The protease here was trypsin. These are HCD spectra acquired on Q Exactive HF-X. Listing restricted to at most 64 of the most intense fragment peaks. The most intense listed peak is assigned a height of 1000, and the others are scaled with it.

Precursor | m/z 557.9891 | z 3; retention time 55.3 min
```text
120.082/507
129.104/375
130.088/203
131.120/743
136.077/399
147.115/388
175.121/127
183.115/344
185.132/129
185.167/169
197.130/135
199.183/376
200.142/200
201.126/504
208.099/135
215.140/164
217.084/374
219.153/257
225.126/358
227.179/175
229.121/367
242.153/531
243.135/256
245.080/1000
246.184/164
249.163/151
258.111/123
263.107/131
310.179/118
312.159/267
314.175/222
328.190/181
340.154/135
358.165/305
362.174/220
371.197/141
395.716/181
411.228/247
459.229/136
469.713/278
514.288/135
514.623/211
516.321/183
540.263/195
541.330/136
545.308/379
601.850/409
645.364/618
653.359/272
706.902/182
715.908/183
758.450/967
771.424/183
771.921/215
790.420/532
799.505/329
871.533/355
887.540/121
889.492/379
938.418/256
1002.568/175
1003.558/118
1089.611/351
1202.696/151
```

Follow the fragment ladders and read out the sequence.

Precursor (3+) at m/z 557.9891: neutral mass 1670.945 Da.

Reading from the C-terminal end, the y series starts at water plus a proton (19.018):
y1 147.115: +128.097 = K
y2 310.179: +163.064 = Y
y3 411.228: +101.049 = T
y5 653.359: +242.131 = a gap that could be E + L/I, or K + N
y6 790.420: +137.061 = H
y7 889.492: +99.072 = V
y8 1002.568: +113.076 = L/I
y9 1089.611: +87.043 = S
y10 1202.696: +113.085 = L/I
Difference between MH+ and the last y ion: 469.26 = an unresolved gap

b ions: N-terminus first, starting mass one proton (1.007):
b2 242.153: +241.146 = a gap that could be L/I + Q
b3 371.197: +129.044 = E

Given the precursor mass, the b ion at 371.197 and the y ion at 1202.696 break bonds that are 99.07 apart: V

Sequence with mass gaps: <gap 241.146>EVLSLVH<gap 242.131>TYK. L is written for L/I.

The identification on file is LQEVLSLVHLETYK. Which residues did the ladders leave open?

241.146: LQ, 241.143 by calculation
242.131: LE, 242.127 by calculation
Peptide mass: 1670.924 Da (calculated).

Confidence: 99%
Peak assignments:
790.420: y6
242.153: b2
601.850: y10(2+)
136.077: Imm-Y
147.115: y1
889.492: y7
545.308: y9(2+)
129.104: y1-H2O
225.126: b2-NH3
1089.611: y9
653.359: y5
411.228: y3
771.921: y13-NH3(2+) isotope
130.088: y1-NH3
771.424: y13-NH3(2+)
715.908: y12(2+)
706.902: y12-H2O(2+)
395.716: y6(2+)
1002.568: y8
1202.696: y10
371.197: b3
310.179: y2
Further peaks fit a co-eluting peptide: DEIIEELVR (2+), giving y1 175.121, b2 245.080, b3 358.165, y4 516.321, y5 645.364, y6 758.450, y7 871.533